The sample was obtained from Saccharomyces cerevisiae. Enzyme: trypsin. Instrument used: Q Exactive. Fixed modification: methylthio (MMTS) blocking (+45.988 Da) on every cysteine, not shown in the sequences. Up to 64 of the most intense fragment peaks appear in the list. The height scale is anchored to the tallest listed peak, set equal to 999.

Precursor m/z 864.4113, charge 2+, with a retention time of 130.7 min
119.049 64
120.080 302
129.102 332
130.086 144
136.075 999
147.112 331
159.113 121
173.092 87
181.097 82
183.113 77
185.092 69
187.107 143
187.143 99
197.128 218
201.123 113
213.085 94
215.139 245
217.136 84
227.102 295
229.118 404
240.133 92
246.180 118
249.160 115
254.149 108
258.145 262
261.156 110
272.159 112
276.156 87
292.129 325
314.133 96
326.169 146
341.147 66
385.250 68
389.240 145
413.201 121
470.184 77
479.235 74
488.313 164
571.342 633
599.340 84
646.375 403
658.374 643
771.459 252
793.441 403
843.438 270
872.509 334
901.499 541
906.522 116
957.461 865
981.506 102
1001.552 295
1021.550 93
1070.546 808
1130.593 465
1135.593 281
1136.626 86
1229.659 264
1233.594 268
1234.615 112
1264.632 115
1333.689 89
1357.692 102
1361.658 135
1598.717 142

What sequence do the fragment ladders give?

Given a precursor m/z of 864.4113 and a charge of 2+, the neutral mass equals 1726.808 Da.

y series read C-terminus first; origin at water plus a proton (19.018):
y1 147.112: +128.094 = K
y2 276.156: +129.044 = E
y3 389.240: +113.084 = L/I
y4 488.313: +99.073 = V
y6 646.375: +158.062 = perhaps A + S, or G + T (order unknown)
y7 793.441: +147.066 = F
y8 906.522: +113.081 = L/I
y9 1021.550: +115.028 = D
y10 1135.593: +114.043 = N
y11 1264.632: +129.039 = E
MH+ exceeds the last y ion by 463.18, corresponding to an open gap

Reading, N- to C-terminus: <463.18>ENDLF<158.062>VLEK (unresolved stretches are given as masses). Each L may be isoleucine.

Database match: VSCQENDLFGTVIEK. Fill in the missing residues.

Gap 463.18 -> VSC[Methylthio]Q (463.156)
Gap 158.062 -> GT (158.069)
Calculated mass 1726.791 Da; observed 1726.808 Da.

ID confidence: probable, 90%
Explained peaks: 120.080 = imm. F, 129.102 = y1-H2O, 130.086 = y1-NH3, 147.112 = y1, 159.113 = a2, 187.107 = b2, 258.145 = y2-H2O, 276.156 = y2, 389.240 = y3, 488.313 = y4, 571.342 = y5-H2O, 646.375 = y6, 793.441 = y7, 906.522 = y8, 1021.550 = y9, 1135.593 = y10, 1264.632 = y11